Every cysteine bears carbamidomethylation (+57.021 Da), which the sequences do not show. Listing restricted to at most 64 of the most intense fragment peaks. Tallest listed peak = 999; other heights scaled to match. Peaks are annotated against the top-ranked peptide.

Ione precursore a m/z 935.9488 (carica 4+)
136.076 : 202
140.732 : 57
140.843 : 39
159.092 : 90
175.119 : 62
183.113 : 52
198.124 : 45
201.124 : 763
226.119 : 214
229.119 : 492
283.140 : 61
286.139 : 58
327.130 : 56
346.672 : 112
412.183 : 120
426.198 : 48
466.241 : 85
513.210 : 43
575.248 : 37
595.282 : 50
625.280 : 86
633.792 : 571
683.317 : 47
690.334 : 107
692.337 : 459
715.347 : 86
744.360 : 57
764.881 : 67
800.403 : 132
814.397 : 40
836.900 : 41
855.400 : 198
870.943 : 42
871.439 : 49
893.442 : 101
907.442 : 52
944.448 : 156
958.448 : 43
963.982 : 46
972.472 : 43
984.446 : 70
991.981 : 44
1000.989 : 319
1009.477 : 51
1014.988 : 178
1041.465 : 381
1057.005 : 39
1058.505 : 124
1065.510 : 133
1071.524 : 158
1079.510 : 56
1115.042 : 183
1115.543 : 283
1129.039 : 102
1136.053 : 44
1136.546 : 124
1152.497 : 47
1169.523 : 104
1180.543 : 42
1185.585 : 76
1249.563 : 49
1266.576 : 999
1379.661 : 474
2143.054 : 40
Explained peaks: no assignments
Proposed sequence: unknown

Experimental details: The sample derives from Homo sapiens. The peptides result from digestion with trypsin. Instrument used: Q Exactive. Fragmentation used: HCD.